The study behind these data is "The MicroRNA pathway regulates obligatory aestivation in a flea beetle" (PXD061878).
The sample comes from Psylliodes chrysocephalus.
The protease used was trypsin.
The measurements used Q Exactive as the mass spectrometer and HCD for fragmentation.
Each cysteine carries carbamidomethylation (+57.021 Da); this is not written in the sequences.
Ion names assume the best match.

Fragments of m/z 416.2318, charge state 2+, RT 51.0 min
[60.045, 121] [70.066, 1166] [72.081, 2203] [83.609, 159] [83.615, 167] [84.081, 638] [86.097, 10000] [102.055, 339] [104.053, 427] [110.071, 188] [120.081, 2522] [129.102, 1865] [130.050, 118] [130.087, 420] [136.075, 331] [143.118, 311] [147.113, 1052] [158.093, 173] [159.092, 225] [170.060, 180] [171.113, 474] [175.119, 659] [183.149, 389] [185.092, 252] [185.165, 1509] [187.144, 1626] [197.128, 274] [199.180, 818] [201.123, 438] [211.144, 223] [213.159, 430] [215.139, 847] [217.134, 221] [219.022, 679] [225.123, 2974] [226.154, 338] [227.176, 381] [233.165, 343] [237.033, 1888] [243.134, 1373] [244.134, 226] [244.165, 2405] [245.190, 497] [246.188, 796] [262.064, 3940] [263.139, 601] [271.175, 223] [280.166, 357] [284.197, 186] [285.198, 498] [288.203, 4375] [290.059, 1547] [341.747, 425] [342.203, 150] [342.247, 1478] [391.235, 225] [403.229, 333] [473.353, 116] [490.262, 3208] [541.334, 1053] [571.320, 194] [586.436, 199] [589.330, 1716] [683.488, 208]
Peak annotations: 175.119 (y1 +R), 288.203 (y2 +L), 403.229 (y3 +D), 490.262 (y4 +S), 589.330 (y5 +V), 130.050 (b1 +[Acetyl]-S), 243.134 (b2 +L), 342.203 (b3 +V), 158.093 (y1-NH3), 271.175 (y2-NH3), 571.320 (y5-H2O), 225.123 (b2-H2O), 102.055 (a1), 215.139 (a2), 185.165 (internal LV-CO), 213.159 (internal LV), 60.045 (Imm-S), 72.081 (Imm-V), 86.097 (Imm-L/I)
Leading candidate: [Acetyl]-SLVSDLR 0.99
Theoretical neutral mass: 830.4498 Da | Error: -0.9 ppm | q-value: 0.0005